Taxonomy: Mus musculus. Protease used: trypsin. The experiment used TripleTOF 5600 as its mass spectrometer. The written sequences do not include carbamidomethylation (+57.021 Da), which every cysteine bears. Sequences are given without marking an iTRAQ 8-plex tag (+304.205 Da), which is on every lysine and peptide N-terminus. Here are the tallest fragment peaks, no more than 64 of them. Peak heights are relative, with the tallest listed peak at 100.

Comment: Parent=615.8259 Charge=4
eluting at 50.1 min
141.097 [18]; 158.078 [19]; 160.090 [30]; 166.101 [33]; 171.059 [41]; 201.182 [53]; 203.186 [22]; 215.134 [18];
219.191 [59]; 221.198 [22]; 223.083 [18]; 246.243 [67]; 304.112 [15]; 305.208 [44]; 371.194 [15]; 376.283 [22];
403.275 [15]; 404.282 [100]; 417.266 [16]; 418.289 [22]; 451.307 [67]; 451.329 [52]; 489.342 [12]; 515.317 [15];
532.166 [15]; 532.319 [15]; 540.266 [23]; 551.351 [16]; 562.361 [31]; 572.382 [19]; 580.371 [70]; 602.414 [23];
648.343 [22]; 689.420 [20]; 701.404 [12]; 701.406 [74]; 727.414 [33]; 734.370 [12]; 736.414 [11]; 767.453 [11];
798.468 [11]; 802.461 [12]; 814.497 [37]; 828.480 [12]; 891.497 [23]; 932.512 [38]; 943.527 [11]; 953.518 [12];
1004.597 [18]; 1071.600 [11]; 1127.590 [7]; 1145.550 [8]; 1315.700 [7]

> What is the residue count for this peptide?
16 residues.

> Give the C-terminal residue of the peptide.
K (lysine).

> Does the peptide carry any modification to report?
No modifications to list.

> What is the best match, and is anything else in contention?
VPAELEQIMDSDTFEK (very strong, 99%)

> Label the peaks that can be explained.
  580.371 y2+ +EK
  828.480 y4+ +TF
  1145.550 y7+ +DSD
  404.282 b1+ +V
  572.382 b3+ +PA
  701.406 b4+ +E
  814.497 b5+ +L
  943.527 b6+ +E
  1071.600 b7+ +Q
  1315.700 b9+ +IM
  562.361 y2-H2O+
  376.283 a1+
  304.112 int SDT
  371.194 int LEQ
  540.266 int PAELE

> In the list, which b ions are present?
b1, b3, b4, b5, b6, b7 and b9.

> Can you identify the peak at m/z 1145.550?
You are looking at y7+ at m/z 1145.550, which corresponds to the last 7 residues (DSDTFEK), charge 1+.

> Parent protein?
CAAX prenyl protease 1 homolog (Zmpste24, Q80W54), residues 51 to 66.

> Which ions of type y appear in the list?
y2, y4 and y7.